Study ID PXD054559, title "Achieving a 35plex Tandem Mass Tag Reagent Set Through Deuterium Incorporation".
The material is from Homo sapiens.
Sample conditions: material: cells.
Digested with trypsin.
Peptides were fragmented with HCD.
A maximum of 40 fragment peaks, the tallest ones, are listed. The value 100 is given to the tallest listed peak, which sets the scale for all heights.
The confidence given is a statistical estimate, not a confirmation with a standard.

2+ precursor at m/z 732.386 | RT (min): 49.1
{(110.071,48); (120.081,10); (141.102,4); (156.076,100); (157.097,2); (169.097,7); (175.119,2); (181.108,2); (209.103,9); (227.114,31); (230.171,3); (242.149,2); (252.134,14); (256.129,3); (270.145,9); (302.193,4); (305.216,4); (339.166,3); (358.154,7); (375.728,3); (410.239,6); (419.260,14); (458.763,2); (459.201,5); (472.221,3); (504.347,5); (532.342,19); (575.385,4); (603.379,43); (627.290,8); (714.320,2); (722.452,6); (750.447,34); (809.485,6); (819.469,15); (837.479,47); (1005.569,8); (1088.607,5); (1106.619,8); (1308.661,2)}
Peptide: (+304.21)-NLAFSPATMAH
ID confidence: high, 99%
Other contenders: none found
Molecular formula: C59[13C]7H103N15[15N]2O18S
Monoisotopic mass: 1462.7563 Da
Cleavages seen: 9 of 10
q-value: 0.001
Order not fixed by the main ion series: P6-A7
Matched peaks: Imm-H 110.071; Imm-F 120.081; internal PA-CO 141.102; y1 156.076; internal PA 169.097; y2-H2O 209.103; y2 227.114; internal PAT-H2O 252.134; internal SPA 256.129; internal PAT 270.145; intact tag 305.216; y3 358.154; b1 419.260; y4 459.201; internal PATMA 472.221; a2 504.347; b2 532.342; a3 575.385; b3 603.379; y6 627.290; y7 714.320; a4 722.452; b4 750.447; a5 809.485; b5-H2O 819.469; b5 837.479; b7 1005.569; b8-H2O 1088.607; b8 1106.619